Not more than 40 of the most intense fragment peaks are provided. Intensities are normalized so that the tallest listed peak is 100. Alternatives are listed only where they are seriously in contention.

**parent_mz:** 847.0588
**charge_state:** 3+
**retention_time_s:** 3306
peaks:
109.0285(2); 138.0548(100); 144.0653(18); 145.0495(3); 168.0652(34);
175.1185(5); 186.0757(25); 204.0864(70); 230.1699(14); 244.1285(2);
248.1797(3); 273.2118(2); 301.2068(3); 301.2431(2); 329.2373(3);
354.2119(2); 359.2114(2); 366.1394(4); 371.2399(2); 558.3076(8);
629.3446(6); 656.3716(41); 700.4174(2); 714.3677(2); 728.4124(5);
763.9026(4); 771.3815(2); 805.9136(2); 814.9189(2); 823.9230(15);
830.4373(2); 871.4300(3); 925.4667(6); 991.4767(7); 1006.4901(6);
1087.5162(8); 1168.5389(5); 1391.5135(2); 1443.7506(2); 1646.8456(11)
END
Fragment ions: 175.1185 y1 +R; 371.2399 y3 +PV; 656.3716 y6 +PTS; 359.2114 b1 +(+229.16)-E; 354.2119 y3-17; 771.3815 b5-17; 138.0548 ox HexNAc fragment; 144.0653 ox HexNAc fragment; 168.0652 ox HexNAc-2H2O; 186.0757 ox HexNAc-H2O; 204.0864 ox HexNAc; 366.1394 ox HexHexNAc; 823.9230 Y1(2+); 925.4667 Y2(2+); 1006.4901 Y3(2+); 1087.5162 Y4(2+); 1168.5389 Y5(2+); 1443.7506 Y0; 1646.8456 Y1; 230.1699 cleaved tag
Likeliest peptide: (+229.16)-EN(+1095.40)ISDPTSPVR
Reliability: 0.90
Calculated mass: 2538.1534 Da
Explained intensity: 85%
Backbone bonds with an ion: 4 of 10
Observed mass: 2538.155 Da
Residues whose order the peaks leave open: N2-D5, P6-S8, P9-V10

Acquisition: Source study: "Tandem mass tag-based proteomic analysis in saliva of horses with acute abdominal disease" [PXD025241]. The sample was obtained from Equus caballus. Sample conditions: material: saliva; mixed conditions: acute abdominal disease and healthy horses with pooled internal standard. The protease used was trypsin. Acquired on Q Exactive Plus.